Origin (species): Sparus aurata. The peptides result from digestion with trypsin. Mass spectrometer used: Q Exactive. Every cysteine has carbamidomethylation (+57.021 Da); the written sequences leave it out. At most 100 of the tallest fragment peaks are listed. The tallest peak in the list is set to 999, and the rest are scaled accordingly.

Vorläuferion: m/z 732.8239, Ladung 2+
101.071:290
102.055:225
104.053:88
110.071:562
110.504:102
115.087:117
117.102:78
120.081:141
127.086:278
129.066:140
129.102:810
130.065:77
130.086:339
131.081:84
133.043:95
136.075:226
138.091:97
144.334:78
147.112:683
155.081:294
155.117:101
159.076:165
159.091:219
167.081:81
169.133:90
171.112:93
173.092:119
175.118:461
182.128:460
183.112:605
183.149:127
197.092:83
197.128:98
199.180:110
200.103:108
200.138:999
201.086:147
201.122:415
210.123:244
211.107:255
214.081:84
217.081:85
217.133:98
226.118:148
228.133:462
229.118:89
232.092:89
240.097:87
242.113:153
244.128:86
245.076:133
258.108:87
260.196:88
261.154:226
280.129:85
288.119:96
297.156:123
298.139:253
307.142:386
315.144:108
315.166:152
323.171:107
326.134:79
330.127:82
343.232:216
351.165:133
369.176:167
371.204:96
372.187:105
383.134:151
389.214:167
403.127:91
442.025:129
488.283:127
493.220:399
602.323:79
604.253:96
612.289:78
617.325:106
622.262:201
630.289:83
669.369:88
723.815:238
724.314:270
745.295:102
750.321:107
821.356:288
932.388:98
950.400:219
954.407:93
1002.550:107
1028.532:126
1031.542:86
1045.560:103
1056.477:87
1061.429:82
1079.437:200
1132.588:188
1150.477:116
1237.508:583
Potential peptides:
#1 QVSAEEAQEWCK | 0.99
Monoisotopic mass: 1463.6351 Da
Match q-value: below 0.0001
Organism: Sparus aurata
Residues whose order the peaks leave open: Q1-V2
Assigned peaks:
| m/z | ion |
|---|---|
| 101.07 | a1 |
| 102.06 | immonium E |
| 129.10 | y1-18 |
| 130.09 | y1-17 |
| 131.08 | SA-28 internal |
| 133.04 | immonium C(cam) |
| 147.11 | y1 |
| 159.08 | SA internal |
| 159.09 | immonium W |
| 173.09 | AE-28 internal |
| 200.10 | AQ internal |
| 200.14 | a2 |
| 201.09 | AE internal |
| 210.12 | b2-18 |
| 211.11 | b2-17 |
| 228.13 | b2 |
| 240.10 | QE-18 internal |
| 258.11 | QE internal |
| 288.12 | SAE internal |
| 297.16 | b3-18 |
| 298.14 | b3-17 |
| 307.14 | y2 |
| 315.17 | b3 |
| 330.13 | AEE internal |
| 369.18 | b4-17 |
| 493.22 | y3 |
| 604.25 | y4-18 |
| 622.26 | y4 |
| 723.82 | precursor-18^2+ |
| 724.31 | precursor-17^2+ |
| 750.32 | y5 |
| 821.36 | y6 |
| 932.39 | y7-18 |
| 950.40 | y7 |
| 954.41 | b9-18 |
| 1061.43 | y8-18 |
| 1079.44 | y8 |
| 1150.48 | y9 |
| 1237.51 | y10 |